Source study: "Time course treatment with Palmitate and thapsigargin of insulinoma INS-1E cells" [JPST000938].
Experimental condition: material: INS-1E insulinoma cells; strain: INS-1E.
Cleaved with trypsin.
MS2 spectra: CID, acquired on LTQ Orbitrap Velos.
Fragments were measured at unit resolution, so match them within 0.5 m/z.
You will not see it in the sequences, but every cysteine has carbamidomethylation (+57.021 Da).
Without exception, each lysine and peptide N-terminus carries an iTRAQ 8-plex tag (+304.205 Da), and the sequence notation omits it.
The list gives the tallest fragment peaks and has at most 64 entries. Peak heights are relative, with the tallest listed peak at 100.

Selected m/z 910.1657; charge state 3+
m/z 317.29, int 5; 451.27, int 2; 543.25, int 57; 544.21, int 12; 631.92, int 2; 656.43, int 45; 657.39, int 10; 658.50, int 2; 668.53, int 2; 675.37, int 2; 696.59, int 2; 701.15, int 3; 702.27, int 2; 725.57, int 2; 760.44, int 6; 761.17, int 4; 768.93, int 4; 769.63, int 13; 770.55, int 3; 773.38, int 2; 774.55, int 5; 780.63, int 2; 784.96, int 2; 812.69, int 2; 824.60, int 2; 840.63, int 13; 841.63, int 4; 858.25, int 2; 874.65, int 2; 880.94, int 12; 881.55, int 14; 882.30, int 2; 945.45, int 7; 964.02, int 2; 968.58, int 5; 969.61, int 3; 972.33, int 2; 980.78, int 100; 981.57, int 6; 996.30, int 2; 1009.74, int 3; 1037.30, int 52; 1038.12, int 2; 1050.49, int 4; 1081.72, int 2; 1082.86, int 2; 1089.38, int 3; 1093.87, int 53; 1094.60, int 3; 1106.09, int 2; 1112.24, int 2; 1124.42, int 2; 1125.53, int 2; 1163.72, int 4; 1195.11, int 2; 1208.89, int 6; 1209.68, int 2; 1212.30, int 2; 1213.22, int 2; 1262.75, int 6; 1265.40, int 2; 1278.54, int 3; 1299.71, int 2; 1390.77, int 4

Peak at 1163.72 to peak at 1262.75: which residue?
Gap of 99.03 observed, consistent with residue mass 99.07 for valine (V).

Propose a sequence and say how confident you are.
EQIVEM(ox)LVQEQLQAILPEAAR - very high, 99%

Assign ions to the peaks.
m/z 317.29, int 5 y3; 451.27, int 2 none; 543.25, int 57 y5; 544.21, int 12 y5 13C; 631.92, int 2 none; 656.43, int 45 y6; 657.39, int 10 y6 13C; 658.50, int 2 none; 668.53, int 2 none; 675.37, int 2 b3; 696.59, int 2 none; 701.15, int 3 none; 702.27, int 2 none; 725.57, int 2 none; 760.44, int 6 b10 2+; 761.17, int 4 none; 768.93, int 4 none; 769.63, int 13 y7; 770.55, int 3 y7 13C; 773.38, int 2 none; 774.55, int 5 b4; 780.63, int 2 none; 784.96, int 2 none; 812.69, int 2 none; 824.60, int 2 b11 2+; 840.63, int 13 y8; 841.63, int 4 y8 13C; 858.25, int 2 none; 874.65, int 2 none; 880.94, int 12 b12 2+; 881.55, int 14 none; 882.30, int 2 none; 945.45, int 7 none; 964.02, int 2 none; 968.58, int 5 y9; 969.61, int 3 y9 13C; 972.33, int 2 none; 980.78, int 100 b14 2+; 981.57, int 6 none; 996.30, int 2 none; 1009.74, int 3 none; 1037.30, int 52 b15 2+; 1038.12, int 2 none; 1050.49, int 4 b6; 1081.72, int 2 y10; 1082.86, int 2 none; 1089.38, int 3 none; 1093.87, int 53 b16 2+; 1094.60, int 3 none; 1106.09, int 2 none; 1112.24, int 2 none; 1124.42, int 2 none; 1125.53, int 2 none; 1163.72, int 4 b7; 1195.11, int 2 none; 1208.89, int 6 none; 1209.68, int 2 none; 1212.30, int 2 none; 1213.22, int 2 none; 1262.75, int 6 b8; 1265.40, int 2 none; 1278.54, int 3 none; 1299.71, int 2 none; 1390.77, int 4 b9

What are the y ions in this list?
y3, y5, y6, y7, y8, y9 and y10.